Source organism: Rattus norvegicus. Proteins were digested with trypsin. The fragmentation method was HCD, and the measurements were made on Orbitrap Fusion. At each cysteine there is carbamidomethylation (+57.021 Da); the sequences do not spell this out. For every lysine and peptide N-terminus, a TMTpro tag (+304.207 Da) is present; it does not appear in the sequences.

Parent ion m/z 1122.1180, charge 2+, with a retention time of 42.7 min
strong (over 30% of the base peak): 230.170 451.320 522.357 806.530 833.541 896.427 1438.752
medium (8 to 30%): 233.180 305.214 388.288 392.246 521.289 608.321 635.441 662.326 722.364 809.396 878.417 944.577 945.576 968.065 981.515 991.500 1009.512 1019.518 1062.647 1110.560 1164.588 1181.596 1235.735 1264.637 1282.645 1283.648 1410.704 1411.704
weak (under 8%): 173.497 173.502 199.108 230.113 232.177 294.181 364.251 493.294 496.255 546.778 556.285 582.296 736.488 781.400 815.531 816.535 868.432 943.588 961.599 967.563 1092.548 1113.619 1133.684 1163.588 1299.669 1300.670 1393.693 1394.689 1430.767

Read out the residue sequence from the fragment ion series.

A neutral mass of 2242.221 Da follows from the precursor at m/z 1122.1180 with charge 2+.

Reading from the C-terminal end, the y series starts at water plus a proton (19.018):
y1 451.320: +432.302 = K(+304.21)
y2 522.357: +71.037 = A
y3 635.441: +113.084 = L/I
y4 736.488: +101.047 = T
y5 833.541: +97.053 = P
y6 961.599: +128.058 = Q
y7 1062.647: +101.048 = T
y8 1133.684: +71.037 = A
MH+ exceeds the last y ion by 1109.54, corresponding to residues not identified by this step

From the N-terminus, the b series, with one proton (1.007) as its origin:
b1 392.246: +391.239 = S with the terminal +304.21
b2 521.289: +129.043 = E
b3 608.321: +87.032 = S
b4 722.364: +114.043 = N
b5 809.396: +87.032 = S
b6 896.427: +87.031 = S
b7 1009.512: +113.085 = L/I
b8 1110.560: +101.048 = T
b9 1181.596: +71.036 = A
b10 1282.645: +101.049 = T
b11 1410.704: +128.059 = Q

The match is SESNSSITATQPTLAK (calculated mass 2242.230 Da). The mass differences alone cannot distinguish L from I.

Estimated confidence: 0.99
Interpreted peaks:
  451.320 y1
  522.357 y2
  635.441 y3
  736.488 y4
  833.541 y5
  961.599 y6
  1062.647 y7
  1133.684 y8
  392.246 b1
  521.289 b2
  608.321 b3
  722.364 b4
  809.396 b5
  896.427 b6
  1009.512 b7
  1110.560 b8
  1181.596 b9
  1282.645 b10
  1410.704 b11
  815.531 y5-18
  943.588 y6-18
  944.577 y6-17
  878.417 b6-18
  991.500 b7-18
  1092.548 b8-18
  1163.588 b9-18
  1264.637 b10-18
  364.251 a1
  493.294 a2
  781.400 a5
  868.432 a6
  981.515 a7
  199.108 internal PT
  230.113 internal TQ
  305.214 cleaved tag
  1164.588 b9-18 iso1
  1283.648 b10 iso1
  1411.704 b11 iso1